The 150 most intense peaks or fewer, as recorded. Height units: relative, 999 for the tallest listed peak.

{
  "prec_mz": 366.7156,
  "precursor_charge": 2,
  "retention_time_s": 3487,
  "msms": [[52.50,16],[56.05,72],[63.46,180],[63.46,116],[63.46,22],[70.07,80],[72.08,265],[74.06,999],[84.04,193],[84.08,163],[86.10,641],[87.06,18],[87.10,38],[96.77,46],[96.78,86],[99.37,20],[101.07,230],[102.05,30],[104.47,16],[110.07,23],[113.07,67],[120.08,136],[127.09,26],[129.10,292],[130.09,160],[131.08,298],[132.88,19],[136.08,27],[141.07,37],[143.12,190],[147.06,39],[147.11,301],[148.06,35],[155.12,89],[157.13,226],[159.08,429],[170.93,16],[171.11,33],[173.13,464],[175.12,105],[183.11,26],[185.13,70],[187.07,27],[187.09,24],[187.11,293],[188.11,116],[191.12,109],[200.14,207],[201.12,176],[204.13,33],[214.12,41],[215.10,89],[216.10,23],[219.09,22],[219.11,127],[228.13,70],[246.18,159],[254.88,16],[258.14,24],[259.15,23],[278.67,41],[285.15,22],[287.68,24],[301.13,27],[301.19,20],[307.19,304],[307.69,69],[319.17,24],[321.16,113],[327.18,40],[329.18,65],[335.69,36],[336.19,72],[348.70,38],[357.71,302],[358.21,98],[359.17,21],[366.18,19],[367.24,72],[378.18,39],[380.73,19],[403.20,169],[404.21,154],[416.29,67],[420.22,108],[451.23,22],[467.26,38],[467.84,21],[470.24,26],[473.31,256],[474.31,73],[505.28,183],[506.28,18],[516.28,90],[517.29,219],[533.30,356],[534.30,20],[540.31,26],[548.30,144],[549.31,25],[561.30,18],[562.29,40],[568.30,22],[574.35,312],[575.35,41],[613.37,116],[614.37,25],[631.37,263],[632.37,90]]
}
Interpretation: TGTGGLVK (confidence 99%)
PTMs: none
Theoretical neutral mass: 731.4178 Da
Cleavages seen: 6 of 7
Measured neutral mass: 731.417 Da
Ion assignments:
147.11  y1
246.18  y2
416.29  y4
473.31  y5
574.35  y6
287.68  y6^2
631.37  y7
159.08  b2
129.10  y1-18
130.09  y1-17
278.67  y6-18^2
613.37  y7-18
307.19  y7-18^2
141.07  b2-18
74.06  a1
131.08  a2
357.71  prec-18^2
143.12  internal-GL-28
171.11  internal-GL
216.10  internal-GTG
228.13  internal-GGL
329.18  internal-TGGL
72.08  immonium V
84.08  immonium K-17
86.10  immonium L/I
87.10  immonium L/I M+1
307.69  y7-18^2 M+1
358.21  prec-18^2 M+1
474.31  y5 M+1
575.35  y6 M+1
614.37  y7-18 M+1
632.37  y7 M+1

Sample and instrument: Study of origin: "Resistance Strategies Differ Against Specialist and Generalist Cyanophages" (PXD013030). Sample details: organism: Synechococcus; treatment: cyanophage infection. enzyme=trypsin. Tandem mass spectra were obtained on Q Exactive by means of HCD fragmentation.